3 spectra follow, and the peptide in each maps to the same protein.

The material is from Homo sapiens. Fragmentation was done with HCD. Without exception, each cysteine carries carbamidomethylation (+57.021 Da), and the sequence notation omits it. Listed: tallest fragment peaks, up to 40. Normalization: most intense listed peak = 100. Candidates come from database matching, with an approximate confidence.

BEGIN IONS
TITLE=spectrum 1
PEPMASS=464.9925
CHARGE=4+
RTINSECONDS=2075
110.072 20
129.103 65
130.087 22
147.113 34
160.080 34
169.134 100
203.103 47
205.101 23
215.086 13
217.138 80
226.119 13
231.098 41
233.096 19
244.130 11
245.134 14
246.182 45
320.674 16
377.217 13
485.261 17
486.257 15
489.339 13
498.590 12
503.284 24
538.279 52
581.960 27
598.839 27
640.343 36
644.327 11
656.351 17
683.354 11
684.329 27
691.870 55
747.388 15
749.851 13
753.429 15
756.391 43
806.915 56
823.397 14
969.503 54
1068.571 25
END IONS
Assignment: IMTEADKVSELHQEVK
Reliability: 0.99
Labelled peaks: 217.138 a2, 129.103 y1-18, 806.915 y14^2+, 691.870 y12^2+, 969.503 y8, 538.279 y14^3+, 203.103 internal-TE-28, 246.182 y2, 756.391 y13^2+, 231.098 internal-TE, 640.343 y5, 147.113 y1, 598.839 y10^2+, 581.960 y15^3+, 1068.571 y9, 503.284 y4, 205.101 internal-MT-28, 130.087 y1-17, 110.072 immonium H, 233.096 internal-MT, 656.351 y11^2+, 320.674 y5^2+, 747.388 y13-18^2+, 753.429 y6, 486.257 y4-17, 245.134 b2, 377.217 y6^2+, 215.086 internal-MT-18, 683.354 y12-17^2+, 244.130 internal-DK

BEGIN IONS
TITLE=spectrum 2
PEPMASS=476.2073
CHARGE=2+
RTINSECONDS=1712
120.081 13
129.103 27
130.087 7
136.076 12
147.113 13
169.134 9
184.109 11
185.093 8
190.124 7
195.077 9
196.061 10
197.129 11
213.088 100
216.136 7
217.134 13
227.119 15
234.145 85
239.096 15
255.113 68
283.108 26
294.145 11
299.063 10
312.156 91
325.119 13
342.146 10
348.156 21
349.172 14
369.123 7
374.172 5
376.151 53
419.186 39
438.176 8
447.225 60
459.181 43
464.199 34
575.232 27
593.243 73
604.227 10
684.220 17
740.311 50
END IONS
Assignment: NPFEDDSK
Reliability: 0.99
Labelled peaks: 234.145 y2, 593.243 y5, 740.311 y6, 419.186 y7^2+, 464.199 y4, 129.103 y1-18, 575.232 y5-18, 349.172 y3, 120.081 immonium F, 147.113 y1, 184.109 a2, 604.227 internal-PFEDD, 342.146 b3-17, 195.077 b2-17, 216.136 y2-18, 130.087 y1-17, 374.172 internal-PFE

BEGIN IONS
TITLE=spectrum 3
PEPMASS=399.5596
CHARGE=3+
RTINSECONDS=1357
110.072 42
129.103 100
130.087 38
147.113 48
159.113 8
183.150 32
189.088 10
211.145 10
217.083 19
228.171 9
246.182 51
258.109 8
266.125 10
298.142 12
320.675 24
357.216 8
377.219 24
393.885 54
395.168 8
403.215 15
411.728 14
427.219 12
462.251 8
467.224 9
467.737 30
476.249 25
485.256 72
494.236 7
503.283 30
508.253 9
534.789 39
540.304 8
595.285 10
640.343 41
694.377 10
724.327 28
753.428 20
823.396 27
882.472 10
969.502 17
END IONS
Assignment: KVSELHQEVK
Reliability: 0.99
Labelled peaks: 129.103 y1-18, 485.256 y8^2+, 393.885 precursor-17^3+, 246.182 y2, 147.113 y1, 110.072 immonium H, 640.343 y5, 534.789 y9^2+, 130.087 y1-17, 503.283 y4, 467.737 b8-17^2+, 476.249 b8^2+, 377.219 y6^2+, 320.675 y5^2+, 753.428 y6, 217.083 internal-SE, 969.502 y8, 403.215 b7-17^2+, 411.728 b7^2+, 427.219 b4-17, 189.088 internal-SE-28, 211.145 b2-17, 266.125 internal-HQ, 882.472 y7, 508.253 internal-ELHQ, 467.224 internal-SELH, 228.171 b2, 258.109 internal-QE, 357.216 y3-18, 540.304 b5-17, 395.168 internal-HQE, 494.236 internal-HQEV

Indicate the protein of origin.
Protein kinase C and casein kinase substrate in neurons protein 1 (PACSIN1, Q9BY11).

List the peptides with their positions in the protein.
IMTEADKVSELHQEVK (87-102), KVSELHQEVK (93-102), NPFEDDSK (379-386).

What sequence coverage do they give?
24 of 444 residues covered (5%).